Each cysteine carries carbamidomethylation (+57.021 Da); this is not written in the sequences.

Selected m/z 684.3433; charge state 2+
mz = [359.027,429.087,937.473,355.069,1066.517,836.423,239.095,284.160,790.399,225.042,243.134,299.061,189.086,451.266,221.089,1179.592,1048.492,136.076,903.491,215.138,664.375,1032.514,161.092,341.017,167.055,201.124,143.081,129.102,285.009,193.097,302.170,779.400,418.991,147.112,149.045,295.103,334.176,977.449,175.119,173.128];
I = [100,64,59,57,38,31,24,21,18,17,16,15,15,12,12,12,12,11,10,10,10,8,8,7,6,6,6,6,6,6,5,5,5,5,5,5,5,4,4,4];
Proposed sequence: TSLETGDNVYLR, 99%
Modifications: none; Precursor error: -0.6 ppm; Backbone bonds with an ion: 8 of 11; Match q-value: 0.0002; Protein match: DNA-binding protein HU-beta (BKM63_08655, A0A1B2TXU4); Protein positions: 34-45; Protein's organism: Flavobacterium johnsoniae; Neutral mass: 1366.672 Da
Peaks accounted for:
136.076,immonium Y
161.092,a2
175.119,y1
189.086,b2
284.160,b3-H2O
302.170,b3
451.266,y3
664.375,y5
779.400,y6
836.423,y7
937.473,y8
1048.492,y9-H2O
1066.517,y9
1179.592,y10

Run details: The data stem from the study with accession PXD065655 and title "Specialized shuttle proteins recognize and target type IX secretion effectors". Sample: Flavobacterium johnsoniae. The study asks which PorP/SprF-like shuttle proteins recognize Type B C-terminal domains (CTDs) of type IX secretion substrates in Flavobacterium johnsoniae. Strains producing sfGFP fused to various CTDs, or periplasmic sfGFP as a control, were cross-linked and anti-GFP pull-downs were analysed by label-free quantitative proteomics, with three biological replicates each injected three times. Experimental condition: strain: CJ1827 (streptomycin-resistant derivative of ATCC 17061); material: cell lysate; medium: Casitone Yeast Extract (CYE); extract: anti-GFP co-immunoprecipitation after DSSO cross-linking. Enzyme: trypsin. Which instrument? Q Exactive Plus. Multiply charged fragments may be listed at their singly charged m/z, since the data were charge-deconvoluted.